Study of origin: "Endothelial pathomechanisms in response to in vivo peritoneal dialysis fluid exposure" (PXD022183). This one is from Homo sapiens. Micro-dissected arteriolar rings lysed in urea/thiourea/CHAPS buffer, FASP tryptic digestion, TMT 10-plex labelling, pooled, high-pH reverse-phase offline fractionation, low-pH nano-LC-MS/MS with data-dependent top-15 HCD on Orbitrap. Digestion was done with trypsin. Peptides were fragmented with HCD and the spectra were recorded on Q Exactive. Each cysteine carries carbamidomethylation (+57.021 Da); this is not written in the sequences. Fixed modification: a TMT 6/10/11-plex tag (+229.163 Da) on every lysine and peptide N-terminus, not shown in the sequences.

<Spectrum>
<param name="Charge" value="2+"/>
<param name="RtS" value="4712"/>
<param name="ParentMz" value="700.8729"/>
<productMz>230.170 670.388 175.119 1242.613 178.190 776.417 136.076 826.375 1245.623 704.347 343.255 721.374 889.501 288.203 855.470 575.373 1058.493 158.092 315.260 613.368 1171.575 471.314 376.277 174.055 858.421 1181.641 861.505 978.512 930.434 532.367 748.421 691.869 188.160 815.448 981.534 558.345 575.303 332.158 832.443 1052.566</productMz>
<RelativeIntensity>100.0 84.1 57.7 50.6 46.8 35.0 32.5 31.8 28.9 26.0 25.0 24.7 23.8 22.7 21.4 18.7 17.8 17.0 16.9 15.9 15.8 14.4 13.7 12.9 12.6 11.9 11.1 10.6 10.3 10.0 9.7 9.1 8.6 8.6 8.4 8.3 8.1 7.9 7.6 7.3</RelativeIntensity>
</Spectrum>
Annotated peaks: 175.12: y1; 930.43: y7; 1058.49: y8; 343.26: b1; 471.31: b2; 558.35: b3; 776.42: b4; 889.50: b5; 1052.57: b6; 158.09: y1-17; 332.16: y3-17; 826.38: y6-17; 315.26: a1; 748.42: a4; 861.51: a5; 691.87: p-18^2; 136.08: imm. Y; 230.17: tag ion
Hits:
1) LQSW[Dioxidation]LYSSR (90%)
Mods: dioxidation on W4
Theoretical neutral mass: 1399.7299 Da
Precursor mass error: +1.0 ppm
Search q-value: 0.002
From protein: NADH dehydrogenase [ubiquinone] 1 alpha subcomplex subunit 10, mitochondrial (NDUFA10, O95299)
Residues: 131-139
Observed mass: 1399.731 Da
Order taken from the database: none